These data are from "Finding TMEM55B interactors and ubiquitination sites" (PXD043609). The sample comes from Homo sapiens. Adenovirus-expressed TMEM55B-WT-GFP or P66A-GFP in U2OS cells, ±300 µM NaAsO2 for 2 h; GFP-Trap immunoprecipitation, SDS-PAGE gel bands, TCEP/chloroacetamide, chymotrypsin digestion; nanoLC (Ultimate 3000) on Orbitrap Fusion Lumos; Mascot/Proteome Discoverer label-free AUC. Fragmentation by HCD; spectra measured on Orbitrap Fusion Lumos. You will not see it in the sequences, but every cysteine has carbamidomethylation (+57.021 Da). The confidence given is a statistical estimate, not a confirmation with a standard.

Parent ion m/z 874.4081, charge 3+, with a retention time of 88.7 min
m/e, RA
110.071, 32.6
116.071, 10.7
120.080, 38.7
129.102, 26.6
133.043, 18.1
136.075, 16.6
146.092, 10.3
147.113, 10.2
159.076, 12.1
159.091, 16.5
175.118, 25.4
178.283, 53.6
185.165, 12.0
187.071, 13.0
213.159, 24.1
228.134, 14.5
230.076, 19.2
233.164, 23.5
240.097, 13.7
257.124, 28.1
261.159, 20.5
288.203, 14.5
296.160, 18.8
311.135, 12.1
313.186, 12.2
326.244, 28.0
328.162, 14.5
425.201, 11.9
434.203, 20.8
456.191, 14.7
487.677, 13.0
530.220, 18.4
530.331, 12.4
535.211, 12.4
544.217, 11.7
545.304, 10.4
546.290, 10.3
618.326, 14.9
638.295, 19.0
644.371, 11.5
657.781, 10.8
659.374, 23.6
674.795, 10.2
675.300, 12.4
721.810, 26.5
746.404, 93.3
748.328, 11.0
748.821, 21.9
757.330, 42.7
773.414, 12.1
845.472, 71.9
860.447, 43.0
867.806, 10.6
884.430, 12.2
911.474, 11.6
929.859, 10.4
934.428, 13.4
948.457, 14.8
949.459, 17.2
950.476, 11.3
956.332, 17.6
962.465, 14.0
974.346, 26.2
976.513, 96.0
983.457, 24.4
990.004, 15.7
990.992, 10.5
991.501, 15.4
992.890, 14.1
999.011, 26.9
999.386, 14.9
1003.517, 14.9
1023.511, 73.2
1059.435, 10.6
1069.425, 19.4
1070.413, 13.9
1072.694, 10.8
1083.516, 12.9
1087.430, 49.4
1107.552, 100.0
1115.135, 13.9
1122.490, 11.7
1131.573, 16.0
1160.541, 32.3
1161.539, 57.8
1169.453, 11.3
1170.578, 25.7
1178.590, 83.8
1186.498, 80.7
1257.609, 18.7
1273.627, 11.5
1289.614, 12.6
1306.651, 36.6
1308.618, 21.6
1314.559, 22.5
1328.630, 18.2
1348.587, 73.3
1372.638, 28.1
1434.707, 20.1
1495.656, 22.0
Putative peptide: (pyro)-QLACSIVDQKFPECGFYGLYDK
P(correct): 0.90
Molecular formula: C119H173N27O36S2 | Theoretical neutral mass: 2620.1978 Da | Backbone bonds with an ion: 9 of 21 | Measured neutral mass: 2620.202 Da | Residues the ladder does not order: Q1-A3, S5-I6, V7-K10, P12-E13, G15-L19, Y20-D21
What each peak is:
1348.59,y11+
120.08,F immonium
129.10,y1-H2O+
983.46,y16++
1495.66,y12+
638.30,b6-H2O+
296.16,b3+
133.04,C(cam) immonium
136.08,Y immonium
456.19,b4+
962.47,y8+
1083.52,y18++
675.30,y11++ 13C
425.20,y3+
1122.49,y9+
1273.63,b11+
748.33,y12++
147.11,y1+
674.80,y11++
Likely interfering peptide: NMCEHSNTLVQQAMMVSEELIR/3 at m/z 874.07, with y1+ 175.12, y2+ 288.20, y4+ 530.33, y5+ 659.37, y6+ 746.40, y7+ 845.47, b8+ 974.35, y8+ 976.51, b9+ 1087.43, y9+ 1107.55, y10+ 1178.59, b10+ 1186.50, y11+ 1306.65, b11+ 1314.56, y12+ 1434.71